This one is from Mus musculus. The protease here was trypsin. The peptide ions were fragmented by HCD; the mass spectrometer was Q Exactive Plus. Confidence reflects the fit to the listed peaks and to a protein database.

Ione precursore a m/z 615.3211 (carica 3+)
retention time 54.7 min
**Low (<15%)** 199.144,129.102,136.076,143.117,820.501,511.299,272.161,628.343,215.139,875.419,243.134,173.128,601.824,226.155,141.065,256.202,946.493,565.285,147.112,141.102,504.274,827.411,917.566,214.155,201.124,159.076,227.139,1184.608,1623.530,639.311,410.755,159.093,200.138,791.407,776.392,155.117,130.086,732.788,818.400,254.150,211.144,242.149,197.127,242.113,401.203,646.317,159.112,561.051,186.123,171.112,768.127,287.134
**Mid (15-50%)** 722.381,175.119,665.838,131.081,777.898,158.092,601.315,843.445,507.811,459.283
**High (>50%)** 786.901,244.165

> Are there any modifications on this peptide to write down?
Yes, it is modified: carbamidomethylation on the N-terminus.

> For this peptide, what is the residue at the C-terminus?
R, that is, arginine.

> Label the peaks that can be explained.
175.119 y1, 504.274 y4, 818.400 y7, 875.419 y8, 601.315 y11(2+), 665.838 y12(2+), 722.381 y13(2+), 786.901 y14(2+), 843.445 y15(2+), 159.076 b1, 272.161 b2, 401.203 b3, 158.092 y1-17, 287.134 y2-17, 1184.608 y11-17, 777.898 y14-18(2+), 254.150 b2-18, 131.081 a1, 244.165 a2, 143.117 int. GL-28, 171.112 int. GL, 173.128 int. SL-28, 201.124 int. SL, 215.139 int. IE-28, 243.134 int. IE

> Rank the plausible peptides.
1) (+57.02)-TIEIEGLRGANESLER, probable, 85%
2) something unlisted, outside chance, 15%